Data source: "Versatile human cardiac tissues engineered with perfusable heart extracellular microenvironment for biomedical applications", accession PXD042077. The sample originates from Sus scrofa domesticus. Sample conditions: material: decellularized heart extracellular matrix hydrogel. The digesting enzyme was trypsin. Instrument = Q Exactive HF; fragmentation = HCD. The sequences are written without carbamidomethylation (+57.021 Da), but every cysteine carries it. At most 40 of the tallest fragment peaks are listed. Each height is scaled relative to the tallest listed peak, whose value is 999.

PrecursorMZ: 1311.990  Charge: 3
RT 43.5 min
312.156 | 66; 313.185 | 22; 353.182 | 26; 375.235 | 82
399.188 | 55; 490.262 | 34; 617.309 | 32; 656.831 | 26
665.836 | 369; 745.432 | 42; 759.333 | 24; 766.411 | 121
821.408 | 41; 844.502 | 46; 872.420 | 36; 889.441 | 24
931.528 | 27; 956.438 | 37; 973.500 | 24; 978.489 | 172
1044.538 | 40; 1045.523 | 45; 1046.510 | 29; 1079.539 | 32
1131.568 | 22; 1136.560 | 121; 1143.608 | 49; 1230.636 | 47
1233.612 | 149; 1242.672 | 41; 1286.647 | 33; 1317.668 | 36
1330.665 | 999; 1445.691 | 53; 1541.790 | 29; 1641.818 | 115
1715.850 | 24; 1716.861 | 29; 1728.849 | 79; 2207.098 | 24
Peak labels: {"1330.67": "y12", "665.84": "y12^2", "978.49": "y8", "1233.61": "y11", "1136.56": "y10", "766.41": "y6", "1641.82": "y15", "375.24": "y3", "1728.85": "y16", "312.16": "int. PVD", "399.19": "int. SPVD", "1445.69": "y13", "821.41": "y15^2", "872.42": "b9-NH3", "490.26": "y4", "1079.54": "y9", "617.31": "y11^2", "656.83": "y12-H2O^2", "353.18": "int. PPGT", "889.44": "b9", "759.33": "b8-NH3", "313.19": "int. PSK"}
Best candidate: VFAENSAGLSSPSDPSKFTLAVSPVDPPGTPDYIDVTR
Probability: 90%
Modified residues: none
Elemental formula: C175H269N43O60
Theoretical neutral mass: 3932.9320 Da
Bonds covered: 12 of 37
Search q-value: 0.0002